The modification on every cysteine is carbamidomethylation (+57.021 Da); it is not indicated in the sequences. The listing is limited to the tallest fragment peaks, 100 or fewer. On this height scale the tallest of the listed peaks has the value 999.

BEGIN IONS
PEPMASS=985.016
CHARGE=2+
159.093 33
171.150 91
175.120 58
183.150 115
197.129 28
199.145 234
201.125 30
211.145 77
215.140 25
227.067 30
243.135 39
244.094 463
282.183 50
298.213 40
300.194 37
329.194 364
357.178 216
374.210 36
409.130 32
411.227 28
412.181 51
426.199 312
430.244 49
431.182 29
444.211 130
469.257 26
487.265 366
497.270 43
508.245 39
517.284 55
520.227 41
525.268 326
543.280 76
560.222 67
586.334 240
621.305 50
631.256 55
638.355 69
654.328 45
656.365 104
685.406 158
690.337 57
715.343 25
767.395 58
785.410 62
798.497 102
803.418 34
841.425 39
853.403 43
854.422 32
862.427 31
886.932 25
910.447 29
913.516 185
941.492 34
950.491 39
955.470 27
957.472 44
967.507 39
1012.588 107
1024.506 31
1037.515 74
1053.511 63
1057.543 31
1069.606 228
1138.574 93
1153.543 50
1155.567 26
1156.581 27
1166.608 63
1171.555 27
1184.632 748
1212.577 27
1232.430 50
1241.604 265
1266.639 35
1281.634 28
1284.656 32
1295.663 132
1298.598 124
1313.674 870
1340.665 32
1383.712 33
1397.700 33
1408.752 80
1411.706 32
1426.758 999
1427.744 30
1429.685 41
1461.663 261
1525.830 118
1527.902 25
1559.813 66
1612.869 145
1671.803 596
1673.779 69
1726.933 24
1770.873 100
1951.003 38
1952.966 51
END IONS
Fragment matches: 175.120 is y1; 329.194 is y3; 430.244 is y4; 487.265 is y5; 586.334 is y6; 685.406 is y7; 913.516 is y9; 1012.588 is y10; 1069.606 is y11; 1184.632 is y12; 1313.674 is y13; 1426.758 is y14; 1525.830 is y15; 1612.869 is y16; 244.094 is b2; 357.178 is b3; 444.211 is b4; 543.280 is b5; 656.365 is b6; 785.410 is b7; 1171.555 is b11; 1383.712 is b13; 469.257 is y5-H2O; 1295.663 is y13-H2O; 1408.752 is y14-H2O; 227.067 is b2-NH3; 426.199 is b4-H2O; 525.268 is b5-H2O; 638.355 is b6-H2O; 767.395 is b7-H2O; 1153.543 is b11-H2O; 1266.639 is b12-H2O; 171.150 is internal-VV-CO; 199.145 is internal-VV; 201.125 is internal-LS; 215.140 is internal-LE-CO; 243.135 is internal-LE; 282.183 is internal-LSV-H2O; 300.194 is internal-LSV
Candidate: DQLSVLEN[Deamidated]GVDIVVGTPGR (confidence 0.99)
Bonds covered: 16 of 18
Taxon: Homo sapiens
Observed mass: 1968.017 Da
Order taken from the database: D1-Q2, P17-G18

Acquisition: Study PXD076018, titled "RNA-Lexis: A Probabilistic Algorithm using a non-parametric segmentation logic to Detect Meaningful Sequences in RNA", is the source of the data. Sample from Homo sapiens. Digestion: trypsin. The data come from Orbitrap Exploris 480. Fragment peaks have been charge-reduced to 1+ wherever their charge could be determined.